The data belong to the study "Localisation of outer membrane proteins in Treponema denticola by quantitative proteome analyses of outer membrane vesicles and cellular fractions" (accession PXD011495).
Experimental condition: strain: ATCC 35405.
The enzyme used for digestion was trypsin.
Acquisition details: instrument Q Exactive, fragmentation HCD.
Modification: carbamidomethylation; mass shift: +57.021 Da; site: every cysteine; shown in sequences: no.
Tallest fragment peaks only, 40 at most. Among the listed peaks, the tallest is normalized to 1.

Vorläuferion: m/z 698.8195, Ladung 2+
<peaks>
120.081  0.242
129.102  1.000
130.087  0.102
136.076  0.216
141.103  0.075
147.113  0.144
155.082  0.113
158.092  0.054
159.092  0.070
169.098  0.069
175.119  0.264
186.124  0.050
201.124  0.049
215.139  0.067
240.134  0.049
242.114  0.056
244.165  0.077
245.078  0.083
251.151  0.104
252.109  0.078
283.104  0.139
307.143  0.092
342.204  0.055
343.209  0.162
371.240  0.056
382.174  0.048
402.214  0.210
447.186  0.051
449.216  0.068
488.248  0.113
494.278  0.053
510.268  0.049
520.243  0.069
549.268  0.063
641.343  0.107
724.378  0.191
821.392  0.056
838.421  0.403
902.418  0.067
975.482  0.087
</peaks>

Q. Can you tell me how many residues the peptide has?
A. Residues: 11.

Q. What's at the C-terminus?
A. Arginine (R)

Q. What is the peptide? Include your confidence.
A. EDLHNM[Oxidation]FFTAR
Posterior probability: 99%

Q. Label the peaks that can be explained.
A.
- imm. F, 120.081
- y1-NH3, 158.092
- y1, 175.119
- b2, 245.078
- y8-CH4SO²⁺, 488.248
- y4, 494.278
- y8²⁺, 520.243
- y5, 641.343
- y6-CH4SO, 724.378
- y7-CH4SO, 838.421
- y7, 902.418
- y8-CH4SO, 975.482

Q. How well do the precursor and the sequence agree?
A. Error in ppm: +0.2 (calculated m/z 698.8193).

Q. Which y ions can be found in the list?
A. y1, y4, y5, y7 and y8.